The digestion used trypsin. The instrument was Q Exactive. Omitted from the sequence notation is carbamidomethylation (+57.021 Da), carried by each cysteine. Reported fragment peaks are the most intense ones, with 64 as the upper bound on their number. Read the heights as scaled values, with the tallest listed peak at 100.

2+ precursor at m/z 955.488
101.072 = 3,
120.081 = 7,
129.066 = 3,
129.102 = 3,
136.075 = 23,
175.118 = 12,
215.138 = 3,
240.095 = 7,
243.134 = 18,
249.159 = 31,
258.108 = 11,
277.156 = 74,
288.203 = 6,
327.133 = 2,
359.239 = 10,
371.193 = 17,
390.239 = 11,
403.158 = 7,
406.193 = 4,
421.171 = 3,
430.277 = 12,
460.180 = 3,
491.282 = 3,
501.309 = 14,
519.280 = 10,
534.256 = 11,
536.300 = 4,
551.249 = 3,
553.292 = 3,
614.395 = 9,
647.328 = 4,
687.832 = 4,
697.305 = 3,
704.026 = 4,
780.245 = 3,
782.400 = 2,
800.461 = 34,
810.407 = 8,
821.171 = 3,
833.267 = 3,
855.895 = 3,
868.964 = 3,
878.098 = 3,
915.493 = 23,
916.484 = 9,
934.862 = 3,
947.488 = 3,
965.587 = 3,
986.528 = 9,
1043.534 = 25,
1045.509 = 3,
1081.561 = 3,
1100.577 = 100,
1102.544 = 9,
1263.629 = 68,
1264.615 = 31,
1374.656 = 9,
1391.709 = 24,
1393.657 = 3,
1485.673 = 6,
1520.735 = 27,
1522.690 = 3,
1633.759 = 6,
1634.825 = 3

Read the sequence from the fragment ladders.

Neutral mass 1908.961 Da (precursor m/z 955.488, 2+).

Reading from the C-terminal end, the y series starts at water plus a proton (19.018):
y1 175.118: +156.100 = R
y2 288.203: +113.085 = L/I
y3 359.239: +71.036 = A
y4 430.277: +71.038 = A
y5 501.309: +71.032 = A
y6 614.395: +113.086 = L/I
y? 800.461: +186.066 = possibly W, or A + D, or E + G
y? 915.493: +115.032 = D
y? 986.528: +71.035 = A
y? 1043.534: +57.006 = G
y? 1263.629: +220.095 = possibly G + Y
y? 1520.735: +257.106 = possibly A + W, or E + Q
Delta (MH+ - last y): 389.23 = an unassigned stretch

In the b series, reading runs from the N-terminus and begins at a proton (1.007):
b2 277.156: +276.149 = possibly L/I + Y
b3 390.239: +113.083 = L/I
b4 519.280: +129.041 = E
b5 647.328: +128.048 = Q
b6 810.407: +163.079 = Y

b 810.407 plus y 1043.534 differs from the neutral mass plus two protons by 57.03 = G

That gives {276.149}LEQYGGAD{186.066}LAAALR; these steps do not settle the rest. Mass does not tell L from I, so L stands for either.

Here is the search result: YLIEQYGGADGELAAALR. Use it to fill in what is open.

YL accounts for the 276.149 gap (calc. 276.147).
GE accounts for the 186.066 gap (calc. 186.064).
Its calculated mass is 1908.958 Da, and the precursor gives 1908.961.

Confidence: high
Annotated peaks: 101.07 is immonium Q; 129.07 is internal GA; 136.08 is immonium Y; 175.12 is y(1); 215.14 is internal IE-CO; 243.13 is internal IE; 249.16 is a(2); 258.11 is internal EQ; 277.16 is b(2); 288.20 is y(2); 359.24 is y(3); 371.19 is internal IEQ; 390.24 is b(3); 403.16 is internal EQY-H2O; 421.17 is internal EQY; 430.28 is y(4); 501.31 is y(5); 519.28 is b(4); 534.26 is internal IEQY; 614.40 is y(6); 647.33 is b(5); 687.83 is y(14)-NH3^2; 800.46 is y(8); 810.41 is b(6); 915.49 is y(9); 986.53 is y(10); 1043.53 is y(11); 1100.58 is y(12); 1263.63 is y(13); 1374.66 is y(14)-NH3; 1391.71 is y(14); 1520.74 is y(15)